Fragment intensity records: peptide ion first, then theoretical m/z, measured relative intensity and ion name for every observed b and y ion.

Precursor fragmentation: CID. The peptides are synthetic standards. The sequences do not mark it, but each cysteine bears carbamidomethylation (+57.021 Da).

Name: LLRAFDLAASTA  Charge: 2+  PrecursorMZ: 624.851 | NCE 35
```
191.1026/10 y2
278.1347/16 y3
349.1718/5 y4
383.2765/6 b3
420.2089/9 y5
450.7687/9 b8^2
454.3136/3 b4
486.2873/38 b9^2
511.7669/4 y10^2
529.8033/23 b10^2
533.2930/10 y6
568.3090/8 y11^2
580.3271/49 b11^2
601.3820/11 b5
648.3199/4 y7
716.4090/14 b6
795.3883/1 y8
829.4930/30 b7
866.4254/4 y9
900.5302/59 b8
971.5673/100 b9
1022.5266/4 y10
1058.5994/52 b10
1135.6106/4 y11
```

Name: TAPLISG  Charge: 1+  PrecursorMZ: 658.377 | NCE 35
```
270.1448/3 b3
276.1554/2 y3
383.2289/12 b4
486.2922/100 y5
496.3130/72 b5
583.3450/30 b6
```

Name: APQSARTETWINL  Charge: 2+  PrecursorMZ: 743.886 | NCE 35
```
246.1448/9 y2
297.1557/2 b3
359.2289/17 y3
384.1878/3 b4
471.7356/1 b9^2
516.7773/2 y8^2
545.3082/8 y4
552.2958/2 y9^2
564.7753/23 b10^2
595.8118/5 y10^2
611.3260/8 b6
621.3173/47 b11^2
646.3559/8 y5
659.8411/5 y11^2
678.3387/100 b12^2
708.3675/19 y12^2
712.3737/19 b7
775.3985/2 y6
841.4163/17 b8
876.4462/4 y7
942.4639/23 b9
1032.5472/5 y8
1103.5844/3 y9
1128.5432/45 b10
1190.6165/3 y10
1241.6273/56 b11
1318.6750/1 y11
```

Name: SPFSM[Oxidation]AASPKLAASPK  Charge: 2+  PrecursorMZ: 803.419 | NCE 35
```
244.1656/20 y2
331.1976/10 y3
332.1605/10 b3
473.2718/10 y5
566.2279/10 b5
586.3559/20 y6
594.3263/10 y12^2
637.2650/20 b6
637.8423/50 y13^2
708.3021/20 b7
711.3765/70 y14^2
714.4509/10 y7
730.3661/10 b15^2
759.9029/30 y15^2
795.3342/100 b8
811.5036/70 y8
898.5356/90 y9
969.5728/80 y10
1040.6099/70 y11
1187.6453/20 y12
1204.6030/10 b12
1274.6772/30 y13
1275.6401/30 b13
1362.6722/60 b14
```

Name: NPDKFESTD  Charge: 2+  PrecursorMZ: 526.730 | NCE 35
```
212.1030/5 b2
235.0925/10 y2
322.1245/16 y3
327.1299/2 b3
366.1716/1 b6^2
421.1823/4 y7^2
451.1671/25 y4
455.2249/5 b4
460.2114/26 b8^2
469.7087/100 y8^2
598.2355/11 y5
602.2933/5 b5
726.3304/15 y6
731.3359/16 b6
818.3679/13 b7
841.3574/20 y7
919.4156/7 b8
938.4102/3 y8
```

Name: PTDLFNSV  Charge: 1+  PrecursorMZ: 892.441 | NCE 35
```
314.1347/47 b3
319.1612/4 y3
427.2187/53 b4
466.2296/6 y4
574.2871/100 b5
579.3137/8 y5
688.3301/79 b6
694.3406/8 y6
775.3621/92 b7
795.3883/3 y7
```

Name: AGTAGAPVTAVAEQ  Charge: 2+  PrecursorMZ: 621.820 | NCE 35
```
276.1190/10 y2
301.1506/2 b4
347.1561/37 y3
358.1721/1 b5
429.2092/34 b6
446.2245/21 y4
517.2617/11 y5
717.3777/1 y7
726.3781/11 b9
797.4152/20 b10
814.4305/100 y8
885.4677/3 y9
896.4836/67 b11
942.4891/9 y10
967.5208/22 b12
1013.5262/3 y11
1096.5634/37 b13
```

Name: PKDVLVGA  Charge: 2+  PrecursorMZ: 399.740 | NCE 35
```
147.0764/39 y2
226.1550/4 b2
246.1448/17 y3
277.1708/1 b5^2
326.7050/16 b6^2
341.1819/17 b3
355.2158/6 b7^2
359.2289/6 y4
440.2504/8 b4
458.2973/1 y5
553.3344/31 b5
573.3243/1 y6
652.4028/100 b6
701.4192/3 y7
709.4243/4 b7
```

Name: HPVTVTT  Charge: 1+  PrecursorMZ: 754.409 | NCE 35
```
221.1132/2 y2
235.1190/48 b2
320.1816/5 y3
334.1874/11 b3
421.2293/4 y4
435.2350/6 b4
520.2977/50 y5
534.3035/77 b5
617.3505/100 y6
635.3511/51 b6
```

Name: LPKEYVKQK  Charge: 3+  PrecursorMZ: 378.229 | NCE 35
```
147.1128/3 y1
211.1441/3 b2
275.1714/2 y2
333.2027/8 y5^2
339.2391/2 b3
365.7103/5 b6^2
397.7240/3 y6^2
403.2664/5 y3
429.7578/3 b7^2
461.7715/17 y7^2
468.2816/22 b4
493.7871/4 b8^2
502.3347/20 y4
510.2979/100 y8^2
665.3981/2 y5
794.4407/4 y6
```

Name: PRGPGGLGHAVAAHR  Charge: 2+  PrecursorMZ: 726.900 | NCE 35
```
254.1611/27 b2
311.1826/7 b3
312.1779/8 y2
383.2150/7 y3
450.7436/3 b10^2
454.2521/14 y4
465.2568/7 b5
466.2647/3 y9^2
494.7754/3 y10^2
500.2778/5 b11^2
522.2783/3 b6
535.7963/8 b12^2
553.3205/12 y5
571.3149/20 b13^2
600.3232/32 y13^2
624.3576/15 y6
635.3624/14 b7
639.8444/37 b14^2
678.3738/25 y14^2
692.3839/8 b8
761.4165/12 y7
818.4380/24 y8
829.4427/8 b9
900.4799/12 b10
931.5220/10 y9
988.5435/7 y10
999.5483/12 b11
1045.5649/8 y11
1070.5853/15 b12
1141.6226/34 b13
1142.6178/44 y12
1199.6392/100 y13
1278.6814/93 b14
```

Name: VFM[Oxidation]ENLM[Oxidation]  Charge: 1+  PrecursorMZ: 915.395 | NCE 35
```
279.1373/2 y2
393.1802/5 y3
394.1795/3 b3
522.2228/7 y4
523.2221/8 b4
637.2650/27 b5
669.2582/30 y5
750.3491/100 b6
816.3267/4 y6
```

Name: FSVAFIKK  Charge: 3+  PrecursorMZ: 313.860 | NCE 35
```
147.1128/2 y1
235.1077/12 b2
268.1837/2 y4^2
275.2078/2 y2
303.7023/6 y5^2
353.2365/45 y6^2
388.2918/5 y3
396.7525/100 y7^2
405.2133/2 b4
535.3602/6 y4
606.3973/6 y5
```